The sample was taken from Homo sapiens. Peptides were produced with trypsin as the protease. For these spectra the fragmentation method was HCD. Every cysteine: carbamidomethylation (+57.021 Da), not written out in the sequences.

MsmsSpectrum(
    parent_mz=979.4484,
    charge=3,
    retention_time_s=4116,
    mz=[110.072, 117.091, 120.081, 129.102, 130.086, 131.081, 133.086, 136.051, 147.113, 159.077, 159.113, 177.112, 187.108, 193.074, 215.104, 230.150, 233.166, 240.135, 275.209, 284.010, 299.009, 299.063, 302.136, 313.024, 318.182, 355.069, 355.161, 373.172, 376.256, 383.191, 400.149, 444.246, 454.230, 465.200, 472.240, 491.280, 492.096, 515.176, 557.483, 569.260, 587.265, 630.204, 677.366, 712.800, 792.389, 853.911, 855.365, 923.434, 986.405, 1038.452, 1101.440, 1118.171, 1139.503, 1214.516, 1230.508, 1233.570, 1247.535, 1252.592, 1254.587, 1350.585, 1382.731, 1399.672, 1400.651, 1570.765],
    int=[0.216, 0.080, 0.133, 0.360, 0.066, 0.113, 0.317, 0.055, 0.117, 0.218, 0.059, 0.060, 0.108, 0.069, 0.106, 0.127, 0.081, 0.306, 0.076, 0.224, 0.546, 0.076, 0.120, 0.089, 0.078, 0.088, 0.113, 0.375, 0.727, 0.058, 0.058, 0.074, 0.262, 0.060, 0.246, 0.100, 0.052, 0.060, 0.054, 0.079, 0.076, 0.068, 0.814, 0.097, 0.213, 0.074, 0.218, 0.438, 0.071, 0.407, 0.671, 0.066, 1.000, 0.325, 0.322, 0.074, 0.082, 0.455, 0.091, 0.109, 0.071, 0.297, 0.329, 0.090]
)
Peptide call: ASVDVDMHM[Oxidation]DLHGLFITDMDWDTKK [probable]
Mods: oxidation on M9; Theoretical neutral mass: 2935.3191 Da; Precursor mass error: +1.5 ppm; Share of listed intensity explained: 70%; Backbone bonds with an ion: 18 of 24; Source protein: Beta,beta-carotene 15,15'-dioxygenase (BCO1, Q9HAY6); Protein's organism: Homo sapiens; Neutral mass: 2935.323 Da
What each peak is: y(1) at 147.113, y(2) at 275.209, y(3) at 376.256, y(4) at 491.280, y(5) at 677.366, y(6) at 792.389, y(7) at 923.434, y(8) at 1038.452, y(9) at 1139.503, y(10) at 1252.592, y(11) at 1399.672, y(14)^2 at 853.911, b(2) at 159.077, b(4) at 373.172, b(5) at 472.240, b(6) at 587.265, b(8) at 855.365, b(11) at 1230.508, b(13)^2 at 712.800, y(1)-H2O at 129.102, y(1)-NH3 at 130.086, b(3)-H2O at 240.135, b(4)-H2O at 355.161, b(5)-H2O at 454.230, b(6)-H2O at 569.260, b(21)-H2O^2 at 1214.516, a(2) at 131.081, a(3) at 230.150, a(5) at 444.246, int(SV-CO) at 159.113, int(SV) at 187.108, int(VD) at 215.104, int(SVD) at 302.136, int(GLF) at 318.182, Imm-H at 110.072, Imm-F at 120.081